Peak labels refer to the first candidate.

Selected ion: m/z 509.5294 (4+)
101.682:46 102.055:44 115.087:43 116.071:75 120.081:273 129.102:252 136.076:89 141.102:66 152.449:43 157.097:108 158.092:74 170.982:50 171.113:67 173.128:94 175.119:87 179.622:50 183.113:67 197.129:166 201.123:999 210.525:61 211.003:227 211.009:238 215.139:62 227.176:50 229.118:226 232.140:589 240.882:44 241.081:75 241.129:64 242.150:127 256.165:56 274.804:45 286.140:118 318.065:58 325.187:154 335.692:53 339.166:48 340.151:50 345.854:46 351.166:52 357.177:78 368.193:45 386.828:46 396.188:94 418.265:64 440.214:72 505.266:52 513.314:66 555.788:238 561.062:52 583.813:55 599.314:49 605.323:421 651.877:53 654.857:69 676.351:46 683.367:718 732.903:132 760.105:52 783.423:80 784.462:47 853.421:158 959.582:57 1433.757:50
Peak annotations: y1 (175.119); y2 (232.140); y7 (853.421); y8^2 (505.266); y9^2 (555.788); y10^2 (605.323); y11^2 (654.857); y12^2 (683.367); y13^2 (732.903); y14^2 (783.423); b2 (229.118); b3 (286.140); b4 (357.177); y1-17 (158.092); b4-18 (339.166); a2 (201.123); VG-28 internal (129.102); VG internal (157.097); LG internal (171.113); LT-18 internal (197.129); LT internal (215.139); LGA internal (242.150); VGV internal (256.165); immonium E (102.055); immonium F (120.081)
ID: DLGALTVGVVTRPFTFEGR
Probability: 99%
Mods: none
Elemental formula: C92H147N25O27
Calculated mass: 2034.0898 Da
Mass error: -0.7 ppm
Bond coverage: 13 of 18
Protein's organism: Bacillus subtilis
Precursor neutral mass: 2034.088 Da
Order not shown by the fragments: D1-L2, P13-E17

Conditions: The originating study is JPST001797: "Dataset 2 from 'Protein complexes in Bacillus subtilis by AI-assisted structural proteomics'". Species of origin: Bacillus subtilis subsp. subtilis str. 168. The protein sample was treated with trypsin for digestion. Run on Q Exactive HF.